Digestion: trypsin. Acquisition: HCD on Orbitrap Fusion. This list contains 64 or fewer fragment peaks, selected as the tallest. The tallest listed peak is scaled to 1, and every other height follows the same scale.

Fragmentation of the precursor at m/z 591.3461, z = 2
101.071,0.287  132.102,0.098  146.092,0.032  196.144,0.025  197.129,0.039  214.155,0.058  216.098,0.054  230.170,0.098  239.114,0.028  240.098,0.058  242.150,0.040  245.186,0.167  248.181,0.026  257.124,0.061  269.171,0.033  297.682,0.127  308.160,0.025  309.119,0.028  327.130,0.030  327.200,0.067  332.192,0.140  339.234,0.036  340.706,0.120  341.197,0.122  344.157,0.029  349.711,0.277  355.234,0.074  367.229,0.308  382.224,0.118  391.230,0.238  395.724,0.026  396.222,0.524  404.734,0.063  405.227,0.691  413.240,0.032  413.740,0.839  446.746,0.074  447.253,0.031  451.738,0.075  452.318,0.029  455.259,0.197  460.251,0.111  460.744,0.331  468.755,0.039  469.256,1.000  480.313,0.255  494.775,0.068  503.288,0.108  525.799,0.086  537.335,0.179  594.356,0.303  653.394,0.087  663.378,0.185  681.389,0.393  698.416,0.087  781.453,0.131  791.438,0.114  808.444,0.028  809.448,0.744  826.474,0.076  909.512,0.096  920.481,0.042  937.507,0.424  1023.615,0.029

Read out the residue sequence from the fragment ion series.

The uncharged mass of the precursor at m/z 591.3461 (2+) is 1180.678 Da.

b ions read from the N-terminal end; the starting point is a proton (1.007):
b1 367.229: +366.222 = H with the terminal +229.16
b2 480.313: +113.084 = L/I
b3 537.335: +57.022 = G
b4 594.356: +57.021 = G
b5 681.389: +87.033 = S
b6 809.448: +128.059 = Q
b7 937.507: +128.059 = Q
Difference between MH+ less water and the last b ion: 226.17 = a mass that would fit L/I + L/I

Result: [TMT6plex]-HLGGSQQ{226.17}, incomplete where a mass is shown. Leu and Ile weigh the same, so both are written L.

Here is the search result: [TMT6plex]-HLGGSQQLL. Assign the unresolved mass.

LL accounts for the 226.17 gap (calc. 226.168).
Whole peptide: calculated 1180.677 Da, measured 1180.678.

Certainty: 0.99
Assignments:
- 101.071: immonium Q
- 132.102: y1
- 214.155: internal QL-CO
- 216.098: internal SQ
- 230.170: intact tag
- 242.150: internal QL
- 245.186: y2
- 257.124: internal QQ
- 297.682: b4 2+
- 332.192: b5-H2O 2+
- 339.234: a1
- 341.197: b5 2+
- 344.157: internal SQQ
- 355.234: y3-H2O
- 367.229: b1
- 396.222: b6-H2O 2+
- 405.227: b6 2+
- 452.318: a2
- 460.251: b7-H2O 2+
- 460.744: b7-NH3 2+
- 469.256: b7 2+
- 480.313: b2
- 525.799: b8 2+
- 537.335: b3
- 594.356: b4
- 653.394: a5
- 663.378: b5-H2O
- 681.389: b5
- 781.453: a6
- 791.438: b6-H2O
- 809.448: b6
- 909.512: a7
- 920.481: b7-NH3
- 937.507: b7